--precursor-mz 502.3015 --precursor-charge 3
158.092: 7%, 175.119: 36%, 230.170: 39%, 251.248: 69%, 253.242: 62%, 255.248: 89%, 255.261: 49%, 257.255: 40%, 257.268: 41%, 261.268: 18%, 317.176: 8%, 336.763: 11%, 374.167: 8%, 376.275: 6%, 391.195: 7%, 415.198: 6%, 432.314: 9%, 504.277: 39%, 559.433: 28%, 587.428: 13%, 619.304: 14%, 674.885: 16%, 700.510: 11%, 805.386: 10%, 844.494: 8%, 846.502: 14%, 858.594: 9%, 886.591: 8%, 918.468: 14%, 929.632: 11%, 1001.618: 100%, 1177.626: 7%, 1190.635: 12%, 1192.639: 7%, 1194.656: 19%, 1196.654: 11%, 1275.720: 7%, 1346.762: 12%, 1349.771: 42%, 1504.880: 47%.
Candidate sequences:
1. (+229.16)-K(+229.16)LWDISER - 0.99
Modified residues: a TMT 6/10/11-plex tag on the N-terminus and a TMT 6/10/11-plex tag on K1 | Intensity explained: 41% | Cleavages seen: 6 of 7 | Protein match: Dehydrogenase/reductase (SDR family) member 13b.1 (A0A3Q2DP90) | Protein positions: 305-312 | Organism: Cyprinodon variegatus | Measured neutral mass: 1503.883 Da
Fragment ions:
158.092: 7% (y1-NH3), 175.119: 36% (y1), 230.170: 39% (cleaved tag), 251.248: 69% (?), 253.242: 62% (?), 255.248: 89% (?), 255.261: 49% (?), 257.255: 40% (?), 257.268: 41% (?), 261.268: 18% (?), 317.176: 8% (?), 336.763: 11% (?), 374.167: 8% (y3-NH3), 376.275: 6% (?), 391.195: 7% (y3), 415.198: 6% (internal-LWD), 432.314: 9% (?), 504.277: 39% (y4), 559.433: 28% (a1), 587.428: 13% (b1), 619.304: 14% (y5), 674.885: 16% (?), 700.510: 11% (b2), 805.386: 10% (y6), 844.494: 8% (?), 846.502: 14% (?), 858.594: 9% (a3), 886.591: 8% (b3), 918.468: 14% (y7), 929.632: 11% (?), 1001.618: 100% (b4), 1177.626: 7% (?), 1190.635: 12% (?), 1192.639: 7% (?), 1194.656: 19% (?), 1196.654: 11% (?), 1275.720: 7% (?), 1346.762: 12% (?), 1349.771: 42% (?), 1504.880: 47% (p).

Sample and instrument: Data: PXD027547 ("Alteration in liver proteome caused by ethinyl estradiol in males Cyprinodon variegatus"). Sample origin: Cyprinodon variegatus. Recorded for this sample: run type: fraction series; material: liver; sex: male; TMT mix: 5 ethinyl estradiol 100 ng/L pools and 5 solvent control (DMSO) pools; time: 7 days exposure. Enzymatic digestion was performed using trypsin. Spectra were acquired on LTQ Orbitrap Elite.